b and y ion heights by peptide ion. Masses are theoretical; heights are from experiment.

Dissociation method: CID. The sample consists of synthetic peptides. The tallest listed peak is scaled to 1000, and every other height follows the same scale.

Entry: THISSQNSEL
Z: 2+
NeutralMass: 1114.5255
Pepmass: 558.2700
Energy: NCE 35
moz: [239.114,261.145,327.664,348.177,352.198,384.685,428.201,439.230,462.219,492.723,526.262,590.278,654.321,677.310,764.342,768.363,855.396,877.426,984.438]
int: [26,39,2,34,50,31,104,61,63,1000,49,18,95,41,33,158,260,17,207]
ann: ["b2","y2","b6(2+)","y3","b3","b7(2+)","b8(2+)","b4","y4","b9(2+)","b5","y5","b6","y6","y7","b7","b8","y8","b9"]

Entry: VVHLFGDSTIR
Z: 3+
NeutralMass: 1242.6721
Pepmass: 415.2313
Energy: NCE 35
moz: [175.119,195.129,199.144,225.147,238.645,288.203,296.158,298.681,327.192,336.203,384.706,389.251,398.203,428.222,449.287,454.745,476.283,523.275,535.287,572.809,591.310,596.355,648.331,653.377,768.404,795.400,855.436,908.484,956.484]
int: [210,109,292,23,232,866,182,124,128,123,1000,788,368,244,120,77,573,233,152,286,177,200,173,145,180,3,41,4,5]
ann: ["y1","y3(2+)","b2","b4(2+)","y4(2+)","y2","y5(2+)","b5(2+)","b6(2+)","b3","b7(2+)","y3","y7(2+)","b8(2+)","b4","y8(2+)","y4","y9(2+)","b10(2+)","y10(2+)","y5","b5","y6","b6","b7","y7","b8","y8","b9"]

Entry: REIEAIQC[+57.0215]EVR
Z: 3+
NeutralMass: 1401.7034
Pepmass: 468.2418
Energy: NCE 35
moz: [175.119,200.121,202.119,264.642,274.187,282.134,286.151,300.161,346.163,356.703,399.235,402.705,403.230,420.732,438.224,500.748,502.745,528.278,559.287,563.261,565.269,599.315,614.803,691.319,712.399,804.403,840.457,875.440,1000.488,1004.483,1129.531]
int: [60,7,5,10,80,136,7,75,773,950,46,129,244,547,69,218,14,82,29,895,132,1000,166,775,488,27,60,4,1,1,4]
ann: ["y1","b3(2+)","y3(2+)","b4(2+)","y2","y4(2+)","b2","b5(2+)","y5(2+)","b6(2+)","b3","y6(2+)","y3","b7(2+)","y7(2+)","b8(2+)","y8(2+)","b4","y9(2+)","y4","b9(2+)","b5","b10(2+)","y5","b6","y6","b7","y7","b8","y8","b9"]

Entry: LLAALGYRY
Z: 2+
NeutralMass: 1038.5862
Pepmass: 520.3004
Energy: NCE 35
moz: [182.081,227.175,298.213,336.179,338.182,369.250,371.698,407.216,429.763,463.758,482.334,501.246,539.355,558.267,671.351,702.419,742.388,813.425,858.520,926.509]
int: [43,239,139,11,58,291,1,38,207,12,587,169,87,1000,312,38,195,586,147,17]
ann: ["y1","b2","b3","y5(2+)","y2","b4","y6(2+)","y7(2+)","b8(2+)","y8(2+)","b5","y3","b6","y4","y5","b7","y6","y7","b8","y8"]